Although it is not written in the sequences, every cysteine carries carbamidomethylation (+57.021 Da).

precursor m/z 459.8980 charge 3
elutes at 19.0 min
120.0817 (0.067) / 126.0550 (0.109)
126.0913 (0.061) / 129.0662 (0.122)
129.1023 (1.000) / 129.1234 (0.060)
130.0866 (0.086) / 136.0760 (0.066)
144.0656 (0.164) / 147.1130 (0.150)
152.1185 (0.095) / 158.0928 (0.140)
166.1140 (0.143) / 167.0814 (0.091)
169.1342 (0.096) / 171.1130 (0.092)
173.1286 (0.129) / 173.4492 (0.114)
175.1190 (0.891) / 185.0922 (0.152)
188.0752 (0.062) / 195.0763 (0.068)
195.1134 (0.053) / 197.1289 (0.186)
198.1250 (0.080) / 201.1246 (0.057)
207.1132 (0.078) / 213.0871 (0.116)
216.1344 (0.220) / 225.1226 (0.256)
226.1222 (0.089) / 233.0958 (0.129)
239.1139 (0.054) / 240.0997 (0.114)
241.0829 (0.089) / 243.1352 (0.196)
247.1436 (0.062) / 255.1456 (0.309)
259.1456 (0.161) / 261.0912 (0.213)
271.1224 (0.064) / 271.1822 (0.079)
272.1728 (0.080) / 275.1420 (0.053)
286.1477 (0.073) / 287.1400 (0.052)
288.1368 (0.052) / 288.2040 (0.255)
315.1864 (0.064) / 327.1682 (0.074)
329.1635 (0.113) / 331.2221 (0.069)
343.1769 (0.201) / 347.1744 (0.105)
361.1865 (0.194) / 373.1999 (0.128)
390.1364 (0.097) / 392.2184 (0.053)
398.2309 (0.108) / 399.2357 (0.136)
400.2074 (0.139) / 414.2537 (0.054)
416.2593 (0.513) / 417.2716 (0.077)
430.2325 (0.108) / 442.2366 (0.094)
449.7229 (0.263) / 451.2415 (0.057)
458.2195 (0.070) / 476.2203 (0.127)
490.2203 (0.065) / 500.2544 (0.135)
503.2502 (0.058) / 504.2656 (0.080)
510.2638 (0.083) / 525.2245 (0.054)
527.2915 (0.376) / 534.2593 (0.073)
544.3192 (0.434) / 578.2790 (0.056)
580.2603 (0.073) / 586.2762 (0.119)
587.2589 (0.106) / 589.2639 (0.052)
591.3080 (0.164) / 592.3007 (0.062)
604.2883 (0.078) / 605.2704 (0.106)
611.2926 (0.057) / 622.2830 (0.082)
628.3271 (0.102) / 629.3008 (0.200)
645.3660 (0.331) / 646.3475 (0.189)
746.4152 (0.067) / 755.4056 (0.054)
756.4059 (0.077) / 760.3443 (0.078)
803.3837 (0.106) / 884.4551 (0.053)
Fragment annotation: 158.0928 y1-NH3; 175.1190 y1; 198.1250 b2-H2O; 216.1344 b2; 288.2040 y2; 329.1635 b3-H2O; 347.1744 b3; 390.1364 int. MEE; 399.2357 y3-NH3; 416.2593 y3; 476.2203 b4; 527.2915 y4-NH3; 544.3192 y4; 587.2589 b5-H2O; 605.2704 b5; 645.3660 y5; 755.4056 y6-H2O; 756.4059 y6-NH3; 884.4551 y7-H2O
Candidate sequences:
#1 SKMEEQTQQIR - very high
Mods: none | Elemental formula: C55H96N18O21S | Calculated mass: 1376.6718 Da | Share of listed intensity explained: 31% | Cleavages seen: 9 of 10 | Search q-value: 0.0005 | Protein match: Apolipoprotein E (Apoe, P08226) | Residues: 251-261 | Organism: Mus musculus | Precursor neutral mass: 1376.672 Da

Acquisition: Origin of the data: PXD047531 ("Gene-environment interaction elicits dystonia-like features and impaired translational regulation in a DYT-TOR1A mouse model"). The sample is from Mus musculus. Conditions of this sample: material: cerebral cortex; treatment: naive (no nerve injury); fraction: 5. Enzyme: trypsin. The fragmentation method was HCD, and the measurements were made on Orbitrap Fusion.